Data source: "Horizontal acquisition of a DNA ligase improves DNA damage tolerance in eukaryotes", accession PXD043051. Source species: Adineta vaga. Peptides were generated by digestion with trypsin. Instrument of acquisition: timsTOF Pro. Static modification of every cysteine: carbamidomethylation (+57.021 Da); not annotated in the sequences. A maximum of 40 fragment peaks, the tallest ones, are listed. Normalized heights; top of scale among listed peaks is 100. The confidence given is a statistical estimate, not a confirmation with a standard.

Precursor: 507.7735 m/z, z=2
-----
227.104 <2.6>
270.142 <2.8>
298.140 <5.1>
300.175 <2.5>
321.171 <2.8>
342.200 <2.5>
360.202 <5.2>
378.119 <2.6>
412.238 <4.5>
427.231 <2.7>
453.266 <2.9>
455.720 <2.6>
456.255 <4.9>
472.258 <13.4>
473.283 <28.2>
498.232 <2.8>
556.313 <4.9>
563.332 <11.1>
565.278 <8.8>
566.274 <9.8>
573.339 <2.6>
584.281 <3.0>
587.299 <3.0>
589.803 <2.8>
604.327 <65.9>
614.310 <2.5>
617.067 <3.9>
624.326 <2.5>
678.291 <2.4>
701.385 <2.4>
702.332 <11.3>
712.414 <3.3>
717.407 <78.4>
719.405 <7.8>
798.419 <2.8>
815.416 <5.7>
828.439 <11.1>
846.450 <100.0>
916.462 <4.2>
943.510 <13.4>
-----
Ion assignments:
360.202 y3
473.283 y4
604.327 y5
717.407 y6
846.450 y7
943.510 y8
472.258 y8++
298.140 b3
456.255 y4-NH3
587.299 y5-NH3
828.439 y7-H2O
270.142 a3
227.104 int. PE
Candidate: APEIMLNAR, 99%
Modified residues: none | Error: -0.3 ppm | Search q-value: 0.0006 | Neutral mass: 1013.532 Da | Order not fixed by the main ion series: N7-R9